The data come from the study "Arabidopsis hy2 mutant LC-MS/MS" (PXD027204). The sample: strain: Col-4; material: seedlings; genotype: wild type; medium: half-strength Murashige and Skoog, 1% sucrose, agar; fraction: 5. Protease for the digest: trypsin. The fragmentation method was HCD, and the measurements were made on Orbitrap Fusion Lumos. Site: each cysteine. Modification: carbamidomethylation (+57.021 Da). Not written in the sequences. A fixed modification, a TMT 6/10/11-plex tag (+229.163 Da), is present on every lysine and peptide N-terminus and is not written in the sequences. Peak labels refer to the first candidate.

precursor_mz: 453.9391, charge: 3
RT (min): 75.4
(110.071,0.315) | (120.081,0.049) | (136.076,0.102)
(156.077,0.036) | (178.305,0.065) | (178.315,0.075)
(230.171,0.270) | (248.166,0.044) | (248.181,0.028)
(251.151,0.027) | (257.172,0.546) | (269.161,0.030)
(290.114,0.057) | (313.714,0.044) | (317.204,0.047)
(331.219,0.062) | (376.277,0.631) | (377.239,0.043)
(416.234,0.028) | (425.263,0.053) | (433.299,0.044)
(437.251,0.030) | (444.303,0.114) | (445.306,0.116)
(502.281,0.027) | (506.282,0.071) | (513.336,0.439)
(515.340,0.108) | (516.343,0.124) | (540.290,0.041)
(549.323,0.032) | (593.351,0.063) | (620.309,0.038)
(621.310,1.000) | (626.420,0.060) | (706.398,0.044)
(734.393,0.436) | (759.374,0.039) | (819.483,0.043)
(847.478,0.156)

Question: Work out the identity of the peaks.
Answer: 376.28 [y(1)], 513.34 [y(2)], 257.17 [y(2)++], 626.42 [y(3)], 313.71 [y(3)++], 377.24 [b(1)], 506.28 [b(2)], 621.31 [b(3)], 734.39 [b(4)], 847.48 [b(5)], 706.40 [a(4)], 819.48 [a(5)], 251.15 [internal LH], 110.07 [immonium H], 120.08 [immonium F], 230.17 [cleaved tag]

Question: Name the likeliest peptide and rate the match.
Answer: FEDLLHK (confident)

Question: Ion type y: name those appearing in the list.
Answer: y1, y2 and y3.